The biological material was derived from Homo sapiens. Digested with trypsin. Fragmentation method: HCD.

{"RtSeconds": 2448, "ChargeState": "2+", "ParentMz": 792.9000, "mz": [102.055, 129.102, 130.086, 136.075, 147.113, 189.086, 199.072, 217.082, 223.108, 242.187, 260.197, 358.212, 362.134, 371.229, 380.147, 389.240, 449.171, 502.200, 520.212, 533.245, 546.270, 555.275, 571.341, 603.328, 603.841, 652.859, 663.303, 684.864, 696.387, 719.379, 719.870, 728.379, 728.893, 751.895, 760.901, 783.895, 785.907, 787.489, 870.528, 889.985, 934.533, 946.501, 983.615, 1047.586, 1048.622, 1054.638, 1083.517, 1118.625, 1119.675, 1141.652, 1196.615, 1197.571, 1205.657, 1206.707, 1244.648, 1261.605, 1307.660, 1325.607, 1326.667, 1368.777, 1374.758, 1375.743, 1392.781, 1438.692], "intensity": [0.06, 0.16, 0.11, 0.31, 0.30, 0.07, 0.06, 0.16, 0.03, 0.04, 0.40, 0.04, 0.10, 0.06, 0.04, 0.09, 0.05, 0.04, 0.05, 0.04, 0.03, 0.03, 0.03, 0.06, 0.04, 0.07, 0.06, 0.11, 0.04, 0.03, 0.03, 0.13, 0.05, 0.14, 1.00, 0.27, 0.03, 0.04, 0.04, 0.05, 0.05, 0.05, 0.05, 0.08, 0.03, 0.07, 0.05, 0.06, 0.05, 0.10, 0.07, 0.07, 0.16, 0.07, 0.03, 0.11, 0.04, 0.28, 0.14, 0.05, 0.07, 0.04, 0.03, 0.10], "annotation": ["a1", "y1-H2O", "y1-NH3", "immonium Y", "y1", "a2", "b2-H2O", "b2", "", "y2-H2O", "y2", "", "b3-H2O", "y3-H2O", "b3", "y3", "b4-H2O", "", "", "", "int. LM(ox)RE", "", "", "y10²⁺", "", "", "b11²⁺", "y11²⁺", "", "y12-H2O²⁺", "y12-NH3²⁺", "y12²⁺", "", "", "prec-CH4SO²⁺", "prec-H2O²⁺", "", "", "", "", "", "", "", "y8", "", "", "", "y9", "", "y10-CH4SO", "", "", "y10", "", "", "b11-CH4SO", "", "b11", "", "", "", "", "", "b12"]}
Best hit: ESYSALM(ox)RELELK
Chance of being right: 99%
PTMs: oxidation on M7
Formula: C68H113N17O24S
Calculated mass: 1583.7865 Da
Precursor mass error: -0.7 ppm
Source protein: Plectin (PLEC, Q15149)
Precursor neutral mass: 1583.785 Da